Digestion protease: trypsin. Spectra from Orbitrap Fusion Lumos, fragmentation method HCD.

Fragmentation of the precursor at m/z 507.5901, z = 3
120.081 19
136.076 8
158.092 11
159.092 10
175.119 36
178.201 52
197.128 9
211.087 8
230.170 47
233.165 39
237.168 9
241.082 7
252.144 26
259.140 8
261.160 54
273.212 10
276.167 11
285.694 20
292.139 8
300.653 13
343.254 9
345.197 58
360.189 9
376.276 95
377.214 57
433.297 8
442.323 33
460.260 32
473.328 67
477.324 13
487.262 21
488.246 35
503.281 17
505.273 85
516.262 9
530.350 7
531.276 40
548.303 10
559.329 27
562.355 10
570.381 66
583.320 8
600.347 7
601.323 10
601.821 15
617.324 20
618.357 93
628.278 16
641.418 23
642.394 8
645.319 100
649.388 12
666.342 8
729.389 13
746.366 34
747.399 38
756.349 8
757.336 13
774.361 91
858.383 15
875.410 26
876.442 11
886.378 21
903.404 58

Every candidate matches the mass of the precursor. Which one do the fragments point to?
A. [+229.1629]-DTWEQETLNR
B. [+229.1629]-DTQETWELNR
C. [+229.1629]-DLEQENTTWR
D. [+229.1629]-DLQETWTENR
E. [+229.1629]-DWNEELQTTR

The peptide is [+229.1629]-DWNEELQTTR (E).

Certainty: confident
Identified fragments: [(158.092, "y1-NH3"), (159.092, "Imm-W"), (175.119, "y1"), (230.170, "intact tag"), (259.140, "y2-NH3"), (276.167, "y2"), (345.197, "b1"), (360.189, "y3-NH3"), (377.214, "y3"), (487.262, "y4-H2O"), (488.246, "y4-NH3"), (503.281, "a2"), (505.273, "y4"), (531.276, "b2"), (600.347, "y5-H2O"), (617.324, "a3"), (618.357, "y5"), (645.319, "b3"), (729.389, "y6-H2O"), (746.366, "a4"), (747.399, "y6"), (756.349, "b4-H2O"), (757.336, "b4-NH3"), (774.361, "b4"), (875.410, "a5"), (876.442, "y7"), (886.378, "b5-NH3"), (903.404, "b5")]